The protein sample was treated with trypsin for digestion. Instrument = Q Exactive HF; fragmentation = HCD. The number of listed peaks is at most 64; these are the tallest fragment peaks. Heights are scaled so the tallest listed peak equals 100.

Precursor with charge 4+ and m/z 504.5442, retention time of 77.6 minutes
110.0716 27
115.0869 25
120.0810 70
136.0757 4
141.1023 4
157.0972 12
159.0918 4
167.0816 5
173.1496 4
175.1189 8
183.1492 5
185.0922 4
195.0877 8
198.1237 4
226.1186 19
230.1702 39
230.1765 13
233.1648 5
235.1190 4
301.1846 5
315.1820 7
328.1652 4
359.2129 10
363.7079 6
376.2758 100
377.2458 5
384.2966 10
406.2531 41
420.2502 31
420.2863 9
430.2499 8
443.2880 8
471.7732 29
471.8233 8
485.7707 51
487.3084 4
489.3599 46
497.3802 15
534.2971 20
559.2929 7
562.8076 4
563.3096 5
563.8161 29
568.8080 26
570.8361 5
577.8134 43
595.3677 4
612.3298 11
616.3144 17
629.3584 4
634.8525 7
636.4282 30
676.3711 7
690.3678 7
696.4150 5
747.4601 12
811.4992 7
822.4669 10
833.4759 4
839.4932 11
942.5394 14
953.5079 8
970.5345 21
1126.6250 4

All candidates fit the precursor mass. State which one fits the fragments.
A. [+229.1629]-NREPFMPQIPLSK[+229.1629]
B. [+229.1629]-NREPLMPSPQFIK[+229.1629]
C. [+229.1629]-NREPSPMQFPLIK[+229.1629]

Answer: B
Matched b and y ion counts: 4 for A, 13 for B and 5 for C.

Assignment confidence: near certain, 99%
Annotation:
Imm-F 120.0810
internal-PS-CO 157.0972
internal-PS-H2O 167.0816
internal-PS 185.0922
internal-PQ-CO 198.1237
internal-PQ 226.1186
cleaved tag 230.1702
b3++ 315.1820
b4++ 363.7079
y1 376.2758
b5++ 420.2502
b6++ 485.7707
y2 489.3599
b7++ 534.2971
b8-H2O++ 568.8080
b8++ 577.8134
b3-NH3 612.3298
b3 629.3584
y3 636.4282
b10++ 690.3678
y4-NH3 747.4601
a5 811.4992
b5-NH3 822.4669
b5 839.4932
a6 942.5394
b6-NH3 953.5079
b6 970.5345